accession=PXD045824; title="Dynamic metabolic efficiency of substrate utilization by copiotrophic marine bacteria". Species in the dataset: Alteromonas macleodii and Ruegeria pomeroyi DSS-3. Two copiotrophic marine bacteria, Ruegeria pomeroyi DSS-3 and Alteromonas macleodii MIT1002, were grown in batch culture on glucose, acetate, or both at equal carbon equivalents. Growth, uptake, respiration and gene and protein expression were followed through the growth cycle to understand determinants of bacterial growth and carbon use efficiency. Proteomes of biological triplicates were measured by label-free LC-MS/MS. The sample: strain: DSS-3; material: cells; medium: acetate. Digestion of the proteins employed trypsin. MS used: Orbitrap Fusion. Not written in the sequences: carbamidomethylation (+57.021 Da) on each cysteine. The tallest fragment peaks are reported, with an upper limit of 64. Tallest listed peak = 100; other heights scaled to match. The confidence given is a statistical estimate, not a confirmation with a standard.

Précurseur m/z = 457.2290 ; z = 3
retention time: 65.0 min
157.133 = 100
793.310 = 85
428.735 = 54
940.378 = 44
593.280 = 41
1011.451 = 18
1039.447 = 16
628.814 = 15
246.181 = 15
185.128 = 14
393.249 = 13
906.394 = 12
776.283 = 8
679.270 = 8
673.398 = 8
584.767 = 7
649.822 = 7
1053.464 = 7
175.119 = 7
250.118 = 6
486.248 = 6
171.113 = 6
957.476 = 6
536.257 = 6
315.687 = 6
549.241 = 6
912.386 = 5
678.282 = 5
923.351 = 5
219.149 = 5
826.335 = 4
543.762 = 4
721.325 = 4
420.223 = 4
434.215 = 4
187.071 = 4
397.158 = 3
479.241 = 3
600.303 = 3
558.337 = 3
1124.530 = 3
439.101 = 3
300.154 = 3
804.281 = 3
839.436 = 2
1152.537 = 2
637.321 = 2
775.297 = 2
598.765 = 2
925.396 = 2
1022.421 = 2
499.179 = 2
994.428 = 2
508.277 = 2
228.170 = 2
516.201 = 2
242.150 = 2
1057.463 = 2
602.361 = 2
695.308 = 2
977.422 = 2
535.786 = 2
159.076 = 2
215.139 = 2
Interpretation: AINYRDEDFVK
Reliability: almost certain
Modifications: none
Error: -1.6 ppm
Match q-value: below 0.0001
Organism: Ruegeria pomeroyi
Measured neutral mass: 1368.665 Da
Assigned peaks: a2 at 157.133 | b2 at 185.128 | y2-H2O at 228.170 | y2 at 246.181 | y3 at 393.249 | int NYR at 434.215 | y4 at 508.277 | int RDED at 516.201 | y8++ at 536.257 | int NYRD at 549.241 | y9-NH3++ at 584.767 | y9++ at 593.280 | y5 at 637.321 | y10++ at 649.822 | b8 at 977.422